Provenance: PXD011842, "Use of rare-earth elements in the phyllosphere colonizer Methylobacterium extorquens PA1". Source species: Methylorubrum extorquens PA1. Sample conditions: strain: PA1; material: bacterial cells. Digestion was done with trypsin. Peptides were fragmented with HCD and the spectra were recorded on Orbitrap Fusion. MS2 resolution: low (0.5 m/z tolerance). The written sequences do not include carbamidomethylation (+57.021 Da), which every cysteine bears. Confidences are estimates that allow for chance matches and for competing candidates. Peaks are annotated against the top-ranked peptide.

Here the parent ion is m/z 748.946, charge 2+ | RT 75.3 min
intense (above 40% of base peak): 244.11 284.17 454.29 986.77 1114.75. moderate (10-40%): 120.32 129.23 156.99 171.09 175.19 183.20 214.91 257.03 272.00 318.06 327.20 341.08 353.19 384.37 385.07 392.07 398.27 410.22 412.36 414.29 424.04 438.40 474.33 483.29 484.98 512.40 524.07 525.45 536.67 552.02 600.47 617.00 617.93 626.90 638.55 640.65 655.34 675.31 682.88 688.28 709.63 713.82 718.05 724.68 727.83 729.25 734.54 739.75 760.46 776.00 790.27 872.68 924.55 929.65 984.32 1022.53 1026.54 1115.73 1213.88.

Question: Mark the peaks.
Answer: 244.11 is y2; 454.29 is y4; 525.45 is y5; 638.55 is y6; 709.63 is y7; 872.68 is y8; 929.65 is y9; 986.77 is y10; 1114.75 is y12; 1213.88 is y13; 171.09 is b2; 284.17 is b3; 129.23 is y1-H2O; 412.36 is a5; 483.29 is a6; 1115.73 is y12+i

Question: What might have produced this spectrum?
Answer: GLIVGAGGYALAPIPK (99%)

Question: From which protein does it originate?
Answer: MxaL protein (mxaL, Q49141), residues 188 to 203; number of other genes with the same peptide: 1.

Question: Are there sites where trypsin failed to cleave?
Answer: Zero missed sites.